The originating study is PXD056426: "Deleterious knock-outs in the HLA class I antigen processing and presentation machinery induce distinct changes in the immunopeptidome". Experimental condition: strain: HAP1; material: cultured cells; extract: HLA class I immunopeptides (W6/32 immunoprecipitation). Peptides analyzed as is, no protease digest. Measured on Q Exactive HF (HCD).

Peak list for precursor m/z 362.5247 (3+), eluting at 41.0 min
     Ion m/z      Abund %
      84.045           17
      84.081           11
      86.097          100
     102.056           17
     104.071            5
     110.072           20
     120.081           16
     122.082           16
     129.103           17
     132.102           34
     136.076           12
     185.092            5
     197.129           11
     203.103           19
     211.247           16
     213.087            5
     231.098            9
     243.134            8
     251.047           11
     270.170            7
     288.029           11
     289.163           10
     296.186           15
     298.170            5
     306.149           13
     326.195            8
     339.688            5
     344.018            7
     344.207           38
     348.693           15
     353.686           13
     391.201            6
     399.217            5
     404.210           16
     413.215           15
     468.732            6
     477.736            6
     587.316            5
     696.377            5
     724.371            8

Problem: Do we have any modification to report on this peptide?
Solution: Modifications to report: none.

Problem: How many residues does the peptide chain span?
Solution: The peptide is 9 residues long.

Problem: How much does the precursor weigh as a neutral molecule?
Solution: Result 1084.552 Da; calc: (m/z − 1.00728) × 3.

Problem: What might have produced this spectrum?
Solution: TEHSRITEL
Confidence: 99%
Alternatives: none

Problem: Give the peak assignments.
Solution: 84.045 -> imm(E-H2O) | 86.097 -> imm(L/I) | 102.056 -> imm(E) | 110.072 -> imm(H) | 132.102 -> y1 | 203.103 -> a2 | 213.087 -> b2-H2O | 231.098 -> b2 | 243.134 -> y2-H2O | 306.149 -> b5²⁺ | 353.686 -> b6-H2O²⁺ | 404.210 -> b7-H2O²⁺ | 413.215 -> b7²⁺ | 468.732 -> b8-H2O²⁺ | 477.736 -> b8²⁺ | 696.377 -> a6 | 724.371 -> b6

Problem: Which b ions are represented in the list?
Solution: b2, b5, b6, b7 and b8.

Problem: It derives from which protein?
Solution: tRNA (guanine(37)-N(1))-methyltransferase (TRMT5, Q32P41), residues 287 to 295.

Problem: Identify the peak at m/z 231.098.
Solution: m/z 231.098 corresponds to b2, i.e. the first 2 residues (TE), charge 1+.